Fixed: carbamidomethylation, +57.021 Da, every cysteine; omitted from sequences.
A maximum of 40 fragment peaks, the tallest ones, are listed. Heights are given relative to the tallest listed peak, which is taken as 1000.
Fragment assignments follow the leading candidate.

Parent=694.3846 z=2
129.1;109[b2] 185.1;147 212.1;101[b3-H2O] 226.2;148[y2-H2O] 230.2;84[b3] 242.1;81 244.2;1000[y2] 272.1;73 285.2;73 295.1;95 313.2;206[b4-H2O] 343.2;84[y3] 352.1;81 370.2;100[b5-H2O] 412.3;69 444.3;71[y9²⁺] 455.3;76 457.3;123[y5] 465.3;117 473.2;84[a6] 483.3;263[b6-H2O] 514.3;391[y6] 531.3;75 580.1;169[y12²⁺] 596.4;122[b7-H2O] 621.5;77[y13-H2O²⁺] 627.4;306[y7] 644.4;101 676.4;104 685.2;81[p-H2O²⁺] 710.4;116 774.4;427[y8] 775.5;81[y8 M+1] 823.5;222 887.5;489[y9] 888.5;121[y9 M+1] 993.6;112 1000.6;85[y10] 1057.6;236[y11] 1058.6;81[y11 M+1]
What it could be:
#1 AGTTGLLM[+15.9949]IGGGVPK	almost certain
Modifications: oxidation on M8
Elemental formula: C60H106N16O19S
Theoretical neutral mass: 1386.7541 Da
Matched intensity: 77%
Precursor neutral mass: 1386.755 Da
Order taken from the database: A1-G2, P14-K15

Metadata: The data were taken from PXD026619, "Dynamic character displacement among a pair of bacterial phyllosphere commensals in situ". Organisms in this study: Rhizobium sp. Leaf68 and Sphingomonas sp. Leaf257. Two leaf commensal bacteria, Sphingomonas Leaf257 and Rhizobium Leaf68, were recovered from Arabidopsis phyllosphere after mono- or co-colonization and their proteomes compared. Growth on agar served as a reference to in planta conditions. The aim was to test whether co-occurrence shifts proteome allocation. Proteins were proteolysed with trypsin. Recorded with HCD fragmentation (instrument: Orbitrap Fusion). MS2 resolution: low (0.5 m/z tolerance).